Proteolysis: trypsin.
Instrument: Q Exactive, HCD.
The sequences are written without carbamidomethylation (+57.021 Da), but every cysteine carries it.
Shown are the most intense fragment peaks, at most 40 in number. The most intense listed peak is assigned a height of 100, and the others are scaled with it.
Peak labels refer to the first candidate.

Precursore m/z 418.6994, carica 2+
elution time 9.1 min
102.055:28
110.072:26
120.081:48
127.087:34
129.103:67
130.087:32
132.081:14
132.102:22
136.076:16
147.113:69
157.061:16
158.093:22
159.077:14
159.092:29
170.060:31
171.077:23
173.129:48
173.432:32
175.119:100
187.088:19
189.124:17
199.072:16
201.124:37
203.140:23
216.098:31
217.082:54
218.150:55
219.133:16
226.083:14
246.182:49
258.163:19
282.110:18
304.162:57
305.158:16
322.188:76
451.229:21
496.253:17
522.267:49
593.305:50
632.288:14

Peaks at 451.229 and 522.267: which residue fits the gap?
That is a gap of 71.038, so it matches alanine (A) (residue mass 71.037).

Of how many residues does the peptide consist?
Residue count: 7.

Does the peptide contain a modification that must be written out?
Modifications to report: none.

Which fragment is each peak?
y1 +R (175.119), y2 +F (322.188), y3 +E (451.229), y4 +A (522.267), y5 +A (593.305), y1-17 (158.093), y2-17 (305.158), b2-18 (226.083), a2 (216.098), imm(E) (102.055), imm(F) (120.081)

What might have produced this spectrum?
NEAAEFR (prob. 0.99)

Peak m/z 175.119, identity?
Peak m/z 175.119 -> y1: the last residue (R), charge 1+.

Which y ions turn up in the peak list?
y1, y2, y3, y4 and y5.